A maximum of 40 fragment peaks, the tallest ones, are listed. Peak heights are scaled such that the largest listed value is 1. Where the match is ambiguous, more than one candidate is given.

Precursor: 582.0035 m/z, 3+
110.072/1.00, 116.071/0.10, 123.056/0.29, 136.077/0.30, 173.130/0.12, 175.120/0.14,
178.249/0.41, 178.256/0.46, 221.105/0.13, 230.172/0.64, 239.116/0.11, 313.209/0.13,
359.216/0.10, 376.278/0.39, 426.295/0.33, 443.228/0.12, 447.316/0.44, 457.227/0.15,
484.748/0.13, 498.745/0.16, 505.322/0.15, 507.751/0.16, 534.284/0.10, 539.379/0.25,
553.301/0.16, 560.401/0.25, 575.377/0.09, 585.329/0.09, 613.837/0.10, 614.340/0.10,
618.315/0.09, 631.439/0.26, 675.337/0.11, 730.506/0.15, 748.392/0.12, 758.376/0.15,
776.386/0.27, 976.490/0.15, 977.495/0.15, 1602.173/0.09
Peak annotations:
- imm. H, 110.07
- internal-TH-H2O, 221.11
- tag ion, 230.17
- internal-TH, 239.12
- b1, 359.22
- y1, 376.28
- y2, 447.32
- b6²⁺, 457.23
- b7-H2O²⁺, 498.75
- b7²⁺, 507.75
- y3, 560.40
- b3, 618.32
- y4, 631.44
- b4, 675.34
- y5, 730.51
- a5, 748.39
- b5-H2O, 758.38
- b5, 776.39
Best hit: [+229.1629]-EVC[+57.0215]GTHTVAIAK[+229.1629] (near certain)
Modified residues: a TMT 6/10/11-plex tag on the N-terminus, carbamidomethylation on C3 and a TMT 6/10/11-plex tag on K12 | Chemical formula: C70[13C]8H132N18[15N]2O22S | Calculated monoisotopic mass: 1742.9755 Da | Precursor error: +7.6 ppm | Cleavages seen: 10 of 11 | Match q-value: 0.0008 | Protein: Hydrogenase expression/formation protein HypD (Dhaf_3634, B8FQW4) | Residues: 35-46 | Protein's organism: Desulfitobacterium hafniense | Termini: one end was not made by the enzyme

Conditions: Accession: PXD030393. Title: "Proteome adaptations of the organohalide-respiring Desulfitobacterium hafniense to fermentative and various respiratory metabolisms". The sample originates from Desulfitobacterium hafniense DCB-2. Digestion: trypsin. Mass spectrometer: Orbitrap Fusion Lumos. Fragmentation method: HCD.